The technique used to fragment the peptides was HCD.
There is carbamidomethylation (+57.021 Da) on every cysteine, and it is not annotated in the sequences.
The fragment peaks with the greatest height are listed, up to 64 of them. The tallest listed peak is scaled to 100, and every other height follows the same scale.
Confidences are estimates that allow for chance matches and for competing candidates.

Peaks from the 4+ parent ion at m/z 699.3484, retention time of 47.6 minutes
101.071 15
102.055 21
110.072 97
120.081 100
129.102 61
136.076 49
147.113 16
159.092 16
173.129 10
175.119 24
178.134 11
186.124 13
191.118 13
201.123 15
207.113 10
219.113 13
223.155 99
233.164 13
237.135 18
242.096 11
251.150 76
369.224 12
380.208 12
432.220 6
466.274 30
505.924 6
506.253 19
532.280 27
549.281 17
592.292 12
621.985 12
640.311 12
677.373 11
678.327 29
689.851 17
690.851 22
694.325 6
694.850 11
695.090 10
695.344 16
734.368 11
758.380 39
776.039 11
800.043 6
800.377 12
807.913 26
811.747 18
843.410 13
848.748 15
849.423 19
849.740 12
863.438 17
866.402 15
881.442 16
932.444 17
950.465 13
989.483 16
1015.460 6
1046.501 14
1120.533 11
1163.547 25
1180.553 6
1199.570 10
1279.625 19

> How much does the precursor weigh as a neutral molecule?
2793.364 Da, where the mass equals 4 times (m/z − 1.00728).

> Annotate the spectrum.
120.081: imm(F)
223.155: a2
110.072: imm(H)
251.150: b2
758.380: b13^2+
678.327: y5
532.280: y9^2+
807.913: y14^2+
1163.547: y20^2+
175.119: y1
102.055: imm(E)
1279.625: b11
237.135: int VH
932.444: b8
689.851: y12^2+
863.438: y7
549.281: y4
881.442: y15^2+
989.483: y17^2+
695.344: prec-17^4+ isotope
201.123: int VT
866.402: b15^2+
848.748: y22^3+
1046.501: y18^2+
191.118: int FA-28
219.113: int FA
950.465: y8
186.124: int GK
800.377: b7-17
380.208: b3-18
640.311: b11^2+
694.850: prec-18^4+
776.039: y20^3+
695.090: prec-17^4+
173.129: int VT-28
505.924: b13^3+
1015.460: b9-18
1180.553: b10
432.220: y7^2+

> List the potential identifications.
HIFASFNDTFVHVTDLSGKETICR (0.99)

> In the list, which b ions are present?
b2, b8, b10, b11, b13 and b15.

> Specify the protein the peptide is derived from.
Small ribosomal subunit protein uS11 (RPS14, P62263), residues 32 to 55.